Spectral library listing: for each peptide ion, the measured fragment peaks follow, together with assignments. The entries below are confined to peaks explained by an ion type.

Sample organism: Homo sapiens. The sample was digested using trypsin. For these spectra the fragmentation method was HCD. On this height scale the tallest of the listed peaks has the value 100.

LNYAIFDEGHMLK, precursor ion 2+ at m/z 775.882
110.071		21 immonium H
120.081		20 immonium F
129.102		23 y1-H2O
130.086		12 y1-NH3
136.075		49 immonium Y
147.112		17 y1
185.127		10 int(AI)
200.139		13 a2
207.112		8 int(YA-CO)
211.107		16 b2-NH3
228.134		100 b2
235.107		17 int(YA)
250.118		11 int(NY-CO)
278.113		21 int(NY)
349.149		28 int(NYA)
391.196		47 b3
391.235		8 y3
445.207		14 b4-NH3
462.233		24 b4
528.295		12 y4
585.317		19 y5
714.360		29 y6
829.385		27 y7
976.453		82 y8
1089.536		50 y9
1160.572		38 y10
1323.638		20 y11
Posterior probability: 0.99